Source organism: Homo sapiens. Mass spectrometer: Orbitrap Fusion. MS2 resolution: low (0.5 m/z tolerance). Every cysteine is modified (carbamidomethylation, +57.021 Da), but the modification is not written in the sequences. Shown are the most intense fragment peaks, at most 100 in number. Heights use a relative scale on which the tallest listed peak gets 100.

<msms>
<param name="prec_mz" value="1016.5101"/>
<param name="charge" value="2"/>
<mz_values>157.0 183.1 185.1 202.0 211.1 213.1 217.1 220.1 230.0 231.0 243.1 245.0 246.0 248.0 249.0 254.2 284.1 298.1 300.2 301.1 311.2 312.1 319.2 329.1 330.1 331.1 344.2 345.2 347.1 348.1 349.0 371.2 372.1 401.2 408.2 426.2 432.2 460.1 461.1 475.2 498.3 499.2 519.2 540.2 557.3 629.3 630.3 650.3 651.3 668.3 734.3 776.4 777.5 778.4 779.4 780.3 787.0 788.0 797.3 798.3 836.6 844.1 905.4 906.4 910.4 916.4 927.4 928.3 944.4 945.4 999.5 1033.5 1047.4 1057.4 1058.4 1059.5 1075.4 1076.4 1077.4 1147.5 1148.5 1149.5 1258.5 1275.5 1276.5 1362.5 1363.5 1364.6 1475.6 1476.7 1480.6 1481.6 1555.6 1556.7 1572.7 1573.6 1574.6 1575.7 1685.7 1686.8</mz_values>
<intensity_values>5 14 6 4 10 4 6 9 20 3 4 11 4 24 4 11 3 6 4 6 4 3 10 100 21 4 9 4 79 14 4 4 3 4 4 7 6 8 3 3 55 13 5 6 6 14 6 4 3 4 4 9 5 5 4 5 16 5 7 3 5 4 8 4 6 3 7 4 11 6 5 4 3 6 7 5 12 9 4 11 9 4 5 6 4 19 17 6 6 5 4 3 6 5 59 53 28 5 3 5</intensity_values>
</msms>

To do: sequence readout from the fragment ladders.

The precursor's neutral mass is 2031.006 Da, given m/z 1016.5101 and charge 2+.

From the C-terminus, the y series, with water plus one proton (19.018) as its origin:
y 254.2: +235.2 = a stretch of undetermined residues
y 401.2: +147.0 = F
y 498.3: +97.1 = P
y 629.3: +131.0 = M
y 776.4: +147.1 = F
y 905.4: +129.0 = E
y 1033.5: +128.1 = K/Q
y 1147.5: +114.0 = N
y 1275.5: +128.0 = K/Q
y 1362.5: +87.0 = S
y 1475.6: +113.1 = L/I
y 1572.7: +97.1 = P
y 1685.7: +113.0 = L/I
Whole peptide (MH+) minus the last y ion: 346.3 = a gap that may be C(+57.02) + W (this step gives no order)

Take a proton (1.007) as the start and read the b series from the N-terminus:
b2 248.0: +247.0 = a gap that may be C(+57.02) + S (this step gives no order)
b3 347.1: +99.1 = V
b4 460.1: +113.0 = L/I
b5 557.3: +97.2 = P
b 999.5: +442.2 = a stretch of undetermined residues

These steps get as far as (247.0 Da)VLPLS(K/Q)N(K/Q)EFMPF(235.2 Da), leaving the gaps open. Any L could be I.

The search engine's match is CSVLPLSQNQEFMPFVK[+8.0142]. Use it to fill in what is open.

C[+57.0215]S weighs 247.063, for the gap of 247.0.
VK[+8.0142] weighs 235.178, for the gap of 235.2.
Its calculated mass is 2031.005 Da, and the precursor gives 2031.006.

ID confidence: 0.99
Ions assigned: a2 220.1 | b2-H2O 230.0 | b2 248.0 | y2 254.2 | a3 319.2 | b3-H2O 329.1 | b3 347.1 | y3 401.2 | a4 432.2 | b4 460.1 | b4 iso1 461.1 | y4 498.3 | y4 iso1 499.2 | b5 557.3 | y5 629.3 | y5 iso1 630.3 | y6 776.4 | y6 iso1 777.5 | y13^2+ 787.0 | y7 905.4 | y7 iso1 906.4 | b9 999.5 | y8 1033.5 | y9 1147.5 | y9 iso1 1148.5 | y10-NH3 1258.5 | y10 1275.5 | y10 iso1 1276.5 | y11 1362.5 | y11 iso1 1363.5 | y12 1475.6 | y12 iso1 1476.7 | y13-NH3 1555.6 | y13-NH3 iso1 1556.7 | y13 1572.7 | y13 iso1 1573.6 | y14 1685.7